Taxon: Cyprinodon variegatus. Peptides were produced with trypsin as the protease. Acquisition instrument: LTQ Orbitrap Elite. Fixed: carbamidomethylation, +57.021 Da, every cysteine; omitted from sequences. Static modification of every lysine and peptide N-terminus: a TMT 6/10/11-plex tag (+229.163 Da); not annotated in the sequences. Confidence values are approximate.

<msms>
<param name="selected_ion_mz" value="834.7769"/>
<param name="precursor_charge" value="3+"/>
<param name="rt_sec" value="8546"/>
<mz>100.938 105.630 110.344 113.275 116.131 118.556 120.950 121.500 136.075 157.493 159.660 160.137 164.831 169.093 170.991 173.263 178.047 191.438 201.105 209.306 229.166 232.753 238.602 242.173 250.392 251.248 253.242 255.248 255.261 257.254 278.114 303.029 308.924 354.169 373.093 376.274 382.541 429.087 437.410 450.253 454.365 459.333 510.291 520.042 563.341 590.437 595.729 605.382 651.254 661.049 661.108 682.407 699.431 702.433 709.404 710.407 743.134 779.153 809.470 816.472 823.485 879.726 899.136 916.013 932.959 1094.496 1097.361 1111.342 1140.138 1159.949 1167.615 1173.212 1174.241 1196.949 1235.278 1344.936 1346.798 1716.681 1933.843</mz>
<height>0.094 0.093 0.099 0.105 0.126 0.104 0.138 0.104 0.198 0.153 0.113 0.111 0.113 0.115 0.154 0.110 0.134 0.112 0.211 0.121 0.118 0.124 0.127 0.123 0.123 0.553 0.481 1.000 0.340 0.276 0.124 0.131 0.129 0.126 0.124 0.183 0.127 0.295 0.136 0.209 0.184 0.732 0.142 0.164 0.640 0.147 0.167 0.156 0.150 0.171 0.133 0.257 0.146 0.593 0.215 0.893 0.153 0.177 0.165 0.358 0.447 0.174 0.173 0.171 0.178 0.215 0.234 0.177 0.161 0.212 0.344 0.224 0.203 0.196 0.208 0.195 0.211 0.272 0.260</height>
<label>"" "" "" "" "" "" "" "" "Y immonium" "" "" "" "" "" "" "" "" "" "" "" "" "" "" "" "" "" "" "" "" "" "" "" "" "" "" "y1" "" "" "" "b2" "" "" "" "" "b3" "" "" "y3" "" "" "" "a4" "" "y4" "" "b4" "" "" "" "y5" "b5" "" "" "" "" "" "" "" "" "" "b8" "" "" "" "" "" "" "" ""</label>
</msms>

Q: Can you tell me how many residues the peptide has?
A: A total of 17 residues.

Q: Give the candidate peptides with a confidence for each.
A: GYIFIQTDQPMYNPTQK
Chance of being right: 99%
Close rivals: nothing close